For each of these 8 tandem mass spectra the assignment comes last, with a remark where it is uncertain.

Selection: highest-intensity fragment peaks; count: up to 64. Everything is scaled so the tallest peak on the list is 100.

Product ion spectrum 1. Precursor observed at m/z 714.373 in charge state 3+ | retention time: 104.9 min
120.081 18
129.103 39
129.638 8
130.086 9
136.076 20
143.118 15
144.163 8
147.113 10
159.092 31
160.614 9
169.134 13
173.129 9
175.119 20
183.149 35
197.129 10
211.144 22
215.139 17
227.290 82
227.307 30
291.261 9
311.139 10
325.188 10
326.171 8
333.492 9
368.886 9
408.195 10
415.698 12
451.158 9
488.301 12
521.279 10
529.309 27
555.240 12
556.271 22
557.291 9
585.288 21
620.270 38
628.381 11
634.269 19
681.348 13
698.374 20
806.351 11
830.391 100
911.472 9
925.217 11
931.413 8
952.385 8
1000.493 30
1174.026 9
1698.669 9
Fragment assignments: 129.103: y1-H2O | 130.086: y1-NH3 | 147.113: y1 | 215.139: a2 | 325.188: int(PVQ) | 415.698: y7++ | 555.240: int(PVQDD) | 557.291: a5 | 585.288: b5 | 634.269: y5 | 681.348: b6-NH3 | 698.374: b6 | 830.391: y7 | 1000.493: y9
ID: LEDNLLIETVGIPVQDDEK at M+1
Reliability: 0.90
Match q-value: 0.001
Protein match: Radical SAM superfamily protein (At2g39670, F4IVY6)
Precursor neutral mass: 2140.097 Da (M+1 peak)

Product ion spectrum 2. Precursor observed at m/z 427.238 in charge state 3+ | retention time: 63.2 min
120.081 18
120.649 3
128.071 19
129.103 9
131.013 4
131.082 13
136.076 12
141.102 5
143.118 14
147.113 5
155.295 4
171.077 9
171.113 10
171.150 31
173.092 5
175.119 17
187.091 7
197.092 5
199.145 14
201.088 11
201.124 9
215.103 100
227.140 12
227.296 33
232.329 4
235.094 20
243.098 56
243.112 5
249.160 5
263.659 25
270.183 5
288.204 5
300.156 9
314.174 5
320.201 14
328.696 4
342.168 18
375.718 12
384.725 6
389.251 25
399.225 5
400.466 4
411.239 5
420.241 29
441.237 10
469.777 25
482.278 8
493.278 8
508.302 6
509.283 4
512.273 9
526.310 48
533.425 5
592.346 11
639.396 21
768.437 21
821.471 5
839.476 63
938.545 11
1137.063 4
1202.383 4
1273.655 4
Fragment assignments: 143.118: int(VA-CO) | 171.113: int(VA) | 171.150: int(VV-CO) | 173.092: int(AE-CO) | 175.119: y1 | 199.145: int(VV) | 201.088: int(AE) | 215.103: a2 | 243.098: b2 | 263.659: y4++ | 270.183: int(VVA) | 288.204: y2 | 300.156: int(VAE) | 314.174: a3 | 320.201: y5++ | 342.168: b3 | 375.718: y6-H2O++ | 384.725: y6++ | 389.251: y3 | 399.225: int(EVVA) | 411.239: y7-H2O++ | 420.241: y7++ | 441.237: b4 | 469.777: y8++ | 508.302: y4-H2O | 509.283: y4-NH3 | 512.273: b5 | 526.310: y4 | 639.396: y5 | 768.437: y6 | 821.471: y7-H2O | 839.476: y7 | 938.545: y8
ID: [+26.0157]-SEVVAEIHTLR
Reliability: 0.85
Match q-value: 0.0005
Precursor neutral mass: 1278.692 Da

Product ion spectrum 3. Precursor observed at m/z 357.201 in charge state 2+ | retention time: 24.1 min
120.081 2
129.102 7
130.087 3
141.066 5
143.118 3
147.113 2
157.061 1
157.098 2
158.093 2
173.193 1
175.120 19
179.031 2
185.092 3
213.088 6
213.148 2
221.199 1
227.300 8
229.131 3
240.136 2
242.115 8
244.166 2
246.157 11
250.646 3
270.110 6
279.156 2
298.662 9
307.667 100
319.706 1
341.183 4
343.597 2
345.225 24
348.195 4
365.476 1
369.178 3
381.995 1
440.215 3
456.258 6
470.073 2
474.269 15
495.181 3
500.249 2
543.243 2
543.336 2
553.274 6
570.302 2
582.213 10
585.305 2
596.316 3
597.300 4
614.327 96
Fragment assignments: 129.102: a2 | 141.066: int(GT[-18.0106]) | 157.098: b2 | 158.093: y1-NH3 | 175.120: y1 | 185.092: int(T[-18.0106]E-CO) | 213.088: int(T[-18.0106]E) | 229.131: y2-NH3 | 240.136: b3 | 246.157: y2 | 270.110: int(GT[-18.0106]E) | 279.156: y5++ | 298.662: y6-H2O++ | 307.667: y6++ | 341.183: a4 | 345.225: y3 | 348.195: precursor-H2O++ | 369.178: b4 | 456.258: y4-H2O | 474.269: y4 | 596.316: y6-H2O | 597.300: y6-NH3 | 614.327: y6
ID: VGT[-18.0106]EVAR
Reliability: 0.85
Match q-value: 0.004
Precursor neutral mass: 712.387 Da

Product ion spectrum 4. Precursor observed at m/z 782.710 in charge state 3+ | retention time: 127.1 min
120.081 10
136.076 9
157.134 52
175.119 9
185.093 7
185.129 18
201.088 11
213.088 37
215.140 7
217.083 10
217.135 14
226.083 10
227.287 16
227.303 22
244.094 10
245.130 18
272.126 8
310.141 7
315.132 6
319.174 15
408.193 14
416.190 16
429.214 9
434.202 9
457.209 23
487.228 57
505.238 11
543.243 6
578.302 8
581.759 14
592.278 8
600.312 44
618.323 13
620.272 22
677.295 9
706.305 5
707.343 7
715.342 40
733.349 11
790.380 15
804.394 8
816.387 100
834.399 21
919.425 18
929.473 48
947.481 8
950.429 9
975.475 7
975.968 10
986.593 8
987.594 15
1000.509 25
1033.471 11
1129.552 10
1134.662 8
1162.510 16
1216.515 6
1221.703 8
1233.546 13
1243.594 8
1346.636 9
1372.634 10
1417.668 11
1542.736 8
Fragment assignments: none
ID: unknown
Precursor neutral mass: 2345.108 Da

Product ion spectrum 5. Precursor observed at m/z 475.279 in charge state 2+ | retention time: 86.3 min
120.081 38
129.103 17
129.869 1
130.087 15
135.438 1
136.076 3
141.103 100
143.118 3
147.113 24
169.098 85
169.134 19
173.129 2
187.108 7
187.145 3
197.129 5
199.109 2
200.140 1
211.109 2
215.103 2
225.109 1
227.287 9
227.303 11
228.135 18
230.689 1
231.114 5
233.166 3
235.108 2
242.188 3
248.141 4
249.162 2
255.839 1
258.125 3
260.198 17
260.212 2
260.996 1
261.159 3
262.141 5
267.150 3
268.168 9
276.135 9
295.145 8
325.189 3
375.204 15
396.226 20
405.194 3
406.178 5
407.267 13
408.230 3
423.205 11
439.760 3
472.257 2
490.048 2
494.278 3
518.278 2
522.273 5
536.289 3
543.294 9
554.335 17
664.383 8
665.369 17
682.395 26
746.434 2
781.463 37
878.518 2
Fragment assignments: none
ID: unidentified
Precursor neutral mass: 948.543 Da

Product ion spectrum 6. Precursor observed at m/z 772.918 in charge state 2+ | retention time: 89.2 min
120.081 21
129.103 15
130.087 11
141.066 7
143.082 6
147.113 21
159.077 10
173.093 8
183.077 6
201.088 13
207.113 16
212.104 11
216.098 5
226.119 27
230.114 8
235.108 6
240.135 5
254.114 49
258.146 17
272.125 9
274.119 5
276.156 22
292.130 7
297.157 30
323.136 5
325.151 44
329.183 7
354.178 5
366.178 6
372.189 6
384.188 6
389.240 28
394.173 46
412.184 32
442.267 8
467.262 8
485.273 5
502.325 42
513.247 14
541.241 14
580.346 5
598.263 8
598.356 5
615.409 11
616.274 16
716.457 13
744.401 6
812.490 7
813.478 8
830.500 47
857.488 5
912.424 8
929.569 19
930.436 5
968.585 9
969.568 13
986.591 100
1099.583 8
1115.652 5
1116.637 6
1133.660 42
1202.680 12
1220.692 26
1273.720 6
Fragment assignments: 120.081: imm(F) | 129.103: y1-H2O | 130.087: y1-NH3 | 141.066: int(AS[-18.0106]) | 143.082: int(AA) | 147.113: y1 | 173.093: a2 | 183.077: b2-H2O | 201.088: b2 | 212.104: int(AAS[-18.0106]) | 216.098: int(NT) | 254.114: b3-H2O | 258.146: y2-H2O | 272.125: b3 | 274.119: int(S[-18.0106]FG) | 276.156: y2 | 325.151: b4-H2O | 329.183: int(NTI) | 372.189: int(GVNT) | 384.188: a5 | 389.240: y3 | 394.173: b5-H2O | 412.184: b5 | 442.267: int(NTIL) | 502.325: y4 | 541.241: b6-H2O | 598.263: b7-H2O | 615.409: y5 | 616.274: b7 | 716.457: y6 | 812.490: y7-H2O | 813.478: y7-NH3 | 830.500: y7 | 912.424: b10-H2O | 929.569: y8 | 930.436: b10 | 968.585: y9-H2O | 969.568: y9-NH3 | 986.591: y9 | 1115.652: y10-H2O | 1116.637: y10-NH3 | 1133.660: y10 | 1202.680: y11 | 1273.720: y12
ID: EAAAS[-18.0106]FGVNTILLEK
Reliability: 0.75
Precursor neutral mass: 1543.821 Da

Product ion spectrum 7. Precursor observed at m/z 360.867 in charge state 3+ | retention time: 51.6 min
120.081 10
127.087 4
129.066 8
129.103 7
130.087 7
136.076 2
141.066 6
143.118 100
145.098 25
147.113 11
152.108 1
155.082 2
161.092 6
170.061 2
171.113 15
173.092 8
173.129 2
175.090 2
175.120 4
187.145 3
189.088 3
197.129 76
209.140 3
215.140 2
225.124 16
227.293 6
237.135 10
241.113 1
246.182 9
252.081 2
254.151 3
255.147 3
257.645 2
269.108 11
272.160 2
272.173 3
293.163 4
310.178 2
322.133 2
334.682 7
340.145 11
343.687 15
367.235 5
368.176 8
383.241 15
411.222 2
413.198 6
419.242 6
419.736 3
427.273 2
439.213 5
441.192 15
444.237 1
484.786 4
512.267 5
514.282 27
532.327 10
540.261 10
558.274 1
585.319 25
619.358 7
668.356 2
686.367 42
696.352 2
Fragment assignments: 129.103: y1-H2O | 130.087: y1-NH3 | 143.118: int(LG-CO) | 145.098: int(TA-CO) | 147.113: y1 | 155.082: int(TA-H2O) | 171.113: int(LG) | 173.092: int(TA) | 187.145: int(IT-CO) | 197.129: a2 | 209.140: int(HV-CO) | 215.140: int(IT) | 225.124: b2 | 237.135: int(HV) | 241.113: int(MH-CO) | 246.182: y2 | 254.151: a3 | 257.645: y4++ | 269.108: int(MH) | 272.160: int(GIT) | 293.163: y5++ | 334.682: y6-H2O++ | 340.145: int(AMH) | 343.687: y6++ | 368.176: int(MHV) | 383.241: y3 | 419.736: y8-H2O++ | 439.213: int(AMHV) | 441.192: int(TAMH) | 514.282: y4 | 585.319: y5 | 668.356: y6-H2O | 686.367: y6
ID: [-18.0106]-ELGITAMHVK
Reliability: 0.50
Precursor neutral mass: 1079.579 Da

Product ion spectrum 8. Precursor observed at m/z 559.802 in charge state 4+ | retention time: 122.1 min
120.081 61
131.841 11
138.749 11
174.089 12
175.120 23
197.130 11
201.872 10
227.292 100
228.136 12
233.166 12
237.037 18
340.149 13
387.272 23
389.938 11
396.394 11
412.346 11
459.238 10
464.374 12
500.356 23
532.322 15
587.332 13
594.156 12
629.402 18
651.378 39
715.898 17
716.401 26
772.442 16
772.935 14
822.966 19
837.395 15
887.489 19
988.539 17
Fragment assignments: 120.081: imm(F) | 174.089: a2 | 532.322: y5 | 651.378: y12++ | 715.898: y13++ | 716.401: y13++ 13C | 772.442: y14++ | 822.966: y15++ | 887.489: y16++
ID: NSFIETLEGWARTVVTGRAK at M+1
Reliability: 0.90
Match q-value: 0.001
Precursor neutral mass: 2235.179 Da (M+1 peak)

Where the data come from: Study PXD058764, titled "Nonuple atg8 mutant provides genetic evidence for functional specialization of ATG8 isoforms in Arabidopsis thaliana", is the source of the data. Sampled organism(s): Arabidopsis thaliana. The proteins underwent trypsin digestion. Instrument: Orbitrap Exploris 480 (fragmentation by HCD).